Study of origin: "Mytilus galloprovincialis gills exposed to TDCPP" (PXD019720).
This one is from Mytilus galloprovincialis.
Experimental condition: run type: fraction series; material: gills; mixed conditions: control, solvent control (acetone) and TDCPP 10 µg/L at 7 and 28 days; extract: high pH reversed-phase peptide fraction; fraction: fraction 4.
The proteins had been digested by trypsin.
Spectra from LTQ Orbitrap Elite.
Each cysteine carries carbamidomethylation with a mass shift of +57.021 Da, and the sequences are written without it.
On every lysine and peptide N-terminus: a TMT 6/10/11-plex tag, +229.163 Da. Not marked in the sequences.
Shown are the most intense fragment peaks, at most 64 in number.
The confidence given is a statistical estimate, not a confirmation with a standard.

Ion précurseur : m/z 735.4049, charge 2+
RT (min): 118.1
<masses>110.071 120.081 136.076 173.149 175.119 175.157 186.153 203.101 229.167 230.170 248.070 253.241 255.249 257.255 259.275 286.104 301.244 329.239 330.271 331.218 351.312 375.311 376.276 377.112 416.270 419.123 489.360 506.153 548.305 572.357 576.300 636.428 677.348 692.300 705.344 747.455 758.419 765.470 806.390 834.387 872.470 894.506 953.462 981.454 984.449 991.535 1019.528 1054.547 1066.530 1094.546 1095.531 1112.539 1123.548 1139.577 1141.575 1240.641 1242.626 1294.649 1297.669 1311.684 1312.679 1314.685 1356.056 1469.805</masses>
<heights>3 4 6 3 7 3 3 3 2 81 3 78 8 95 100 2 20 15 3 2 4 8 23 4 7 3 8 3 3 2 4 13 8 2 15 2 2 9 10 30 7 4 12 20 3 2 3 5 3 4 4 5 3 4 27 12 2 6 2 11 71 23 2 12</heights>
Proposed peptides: {"VSCEEFLK": 0.99}
PTMs: only the fixed ones | Precursor error: -3.3 ppm | Explained intensity: 41% | Cleavages seen: 7 of 7 | Source protein: Sulfhydryl light chain (MGAL_10B069198, A0A8B6CHC6) | Precursor neutral mass: 1468.795 Da | Order taken from the database: none
Labelled peaks:
120.081: imm(F)
230.170: tag ion
301.244: a1+
329.239: b1+
376.276: y1+
377.112: int(SCE)
416.270: b2+
419.123: int(CEE)
489.360: y2+
506.153: int(SCEE)
548.305: a3+
576.300: b3+
636.428: y3+
677.348: a4+
705.344: b4+
747.455: y4-H2O+
765.470: y4+
806.390: a5+
834.387: b5+
894.506: y5+
953.462: a6+
981.454: b6+
1054.547: y6+
1094.546: b7+
1141.575: y7+
1469.805: prec+